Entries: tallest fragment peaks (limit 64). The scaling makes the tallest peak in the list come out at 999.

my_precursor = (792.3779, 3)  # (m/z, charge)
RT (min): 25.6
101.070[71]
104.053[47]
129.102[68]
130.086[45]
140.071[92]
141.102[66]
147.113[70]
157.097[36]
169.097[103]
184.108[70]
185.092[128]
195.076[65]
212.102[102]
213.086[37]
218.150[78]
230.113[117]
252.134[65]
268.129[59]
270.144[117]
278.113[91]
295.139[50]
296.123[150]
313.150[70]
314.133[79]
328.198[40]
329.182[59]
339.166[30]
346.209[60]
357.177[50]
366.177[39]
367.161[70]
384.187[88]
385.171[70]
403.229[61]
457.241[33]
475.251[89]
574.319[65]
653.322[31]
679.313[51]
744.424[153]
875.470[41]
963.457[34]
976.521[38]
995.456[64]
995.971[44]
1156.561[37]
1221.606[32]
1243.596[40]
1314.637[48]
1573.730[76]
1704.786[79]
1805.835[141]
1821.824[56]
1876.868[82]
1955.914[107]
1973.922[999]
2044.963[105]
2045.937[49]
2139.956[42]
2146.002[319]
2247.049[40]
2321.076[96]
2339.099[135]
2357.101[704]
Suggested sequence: no confident match

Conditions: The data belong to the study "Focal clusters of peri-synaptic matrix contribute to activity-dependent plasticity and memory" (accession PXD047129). The biological material was derived from Mus musculus. Cleaved with trypsin. The instrument was Q Exactive HF.